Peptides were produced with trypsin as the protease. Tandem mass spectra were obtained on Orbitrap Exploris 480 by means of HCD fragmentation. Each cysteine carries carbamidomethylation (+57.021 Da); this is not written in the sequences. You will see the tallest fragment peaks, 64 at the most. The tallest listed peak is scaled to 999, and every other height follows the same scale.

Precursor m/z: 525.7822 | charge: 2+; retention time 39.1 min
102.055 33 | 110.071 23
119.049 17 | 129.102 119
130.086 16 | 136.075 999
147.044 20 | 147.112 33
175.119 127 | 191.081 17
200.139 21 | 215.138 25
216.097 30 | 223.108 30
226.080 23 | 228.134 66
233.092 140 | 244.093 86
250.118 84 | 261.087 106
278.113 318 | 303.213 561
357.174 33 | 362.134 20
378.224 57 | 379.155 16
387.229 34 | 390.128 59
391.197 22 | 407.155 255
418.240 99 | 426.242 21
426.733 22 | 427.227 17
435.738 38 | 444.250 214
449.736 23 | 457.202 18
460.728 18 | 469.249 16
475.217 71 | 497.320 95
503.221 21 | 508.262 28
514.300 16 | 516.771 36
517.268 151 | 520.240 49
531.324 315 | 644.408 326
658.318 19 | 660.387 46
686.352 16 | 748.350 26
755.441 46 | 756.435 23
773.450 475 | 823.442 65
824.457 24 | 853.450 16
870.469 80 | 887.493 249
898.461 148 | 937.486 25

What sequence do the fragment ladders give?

The precursor m/z of 525.7822 at charge 2+ translates to a neutral mass of 1049.550 Da.

Start at 19.018 (water plus a proton) and follow the y series from the C-terminus:
y1 175.119: +156.101 = R
y2 303.213: +128.094 = K
y3 418.240: +115.027 = D
y4 531.324: +113.084 = L/I
y5 644.408: +113.084 = L/I
y6 773.450: +129.042 = E
y7 887.493: +114.043 = N
Last y ion to whole peptide (MH+): 163.06 = Y

Beginning at a proton (1.007), read the b ions from the N-terminus:
b2 278.113: +277.106 = a gap (could be N + Y, in either order)
b3 407.155: +129.042 = E
b4 520.240: +113.085 = L/I
b6 748.350: +228.110 = a gap (could be D + L/I, or E + V, or M + P, in either order)
What remains between the final b ion and the whole peptide (MH+, less water)? 284.20 = a gap (could be K + R, in either order)

The peptide comes out as YNEILDKR, calculated mass 1049.551 Da. These steps cannot tell L from I.

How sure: 0.99
Fragment matches: {"y1+": 175.119, "y2+": 303.213, "y3+": 418.240, "y4+": 531.324, "y5+": 644.408, "y6+": 773.450, "y6++": 387.229, "y7+": 887.493, "y7++": 444.250, "b2+": 278.113, "b3+": 407.155, "b4+": 520.240, "b6+": 748.350, "y4-NH3+": 514.300, "y6-H2O+": 755.441, "y6-H2O++": 378.224, "y7-NH3+": 870.469, "y7-NH3++": 435.738, "b2-NH3+": 261.087, "b3-NH3+": 390.128, "a2+": 250.118, "precursor-H2O++": 516.771, "precursor-NH3++": 517.268, "int. NE-CO": 216.097, "int. NE-H2O": 226.080, "int. NE": 244.093, "int. NEI": 357.174, "imm. E": 102.055, "imm. Y": 136.075}